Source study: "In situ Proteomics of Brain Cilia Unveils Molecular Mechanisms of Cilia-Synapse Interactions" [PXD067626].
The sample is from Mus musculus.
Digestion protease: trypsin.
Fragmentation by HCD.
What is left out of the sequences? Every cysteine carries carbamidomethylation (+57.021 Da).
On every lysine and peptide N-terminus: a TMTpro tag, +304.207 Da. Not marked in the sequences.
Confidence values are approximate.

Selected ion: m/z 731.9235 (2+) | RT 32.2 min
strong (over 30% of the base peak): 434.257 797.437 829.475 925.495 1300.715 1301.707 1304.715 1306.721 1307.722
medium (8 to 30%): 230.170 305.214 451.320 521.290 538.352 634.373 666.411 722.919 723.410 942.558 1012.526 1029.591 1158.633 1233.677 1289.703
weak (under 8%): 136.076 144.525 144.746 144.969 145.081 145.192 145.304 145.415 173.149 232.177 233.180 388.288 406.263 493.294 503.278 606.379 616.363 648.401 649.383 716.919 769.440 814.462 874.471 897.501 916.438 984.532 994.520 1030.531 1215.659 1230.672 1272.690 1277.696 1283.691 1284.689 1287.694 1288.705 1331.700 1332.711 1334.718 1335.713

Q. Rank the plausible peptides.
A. ESLYQSK
Match confidence: 0.99
Competing matches: none found

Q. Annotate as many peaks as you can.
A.
136.076,imm(Y)
305.214,whole tag
406.263,a(1)
434.257,b(1)
451.320,y(1)
493.294,a(2)
503.278,b(2)-H2O
521.290,b(2)
538.352,y(2)
606.379,a(3)
616.363,b(3)-H2O
634.373,b(3)
648.401,y(3)-H2O
649.383,y(3)-NH3
666.411,y(3)
722.919,precursor-H2O++
723.410,precursor-NH3++
769.440,a(4)
797.437,b(4)
829.475,y(4)
897.501,a(5)
925.495,b(5)
942.558,y(5)
984.532,a(6)
994.520,b(6)-H2O
1012.526,b(6)
1029.591,y(6)

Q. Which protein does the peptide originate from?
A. Keratin, type II cytoskeletal 1 (KRT1, P04264, Homo sapiens), residues 370 to 376.

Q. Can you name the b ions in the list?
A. b1, b2, b3, b4, b5 and b6.

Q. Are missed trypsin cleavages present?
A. No, none.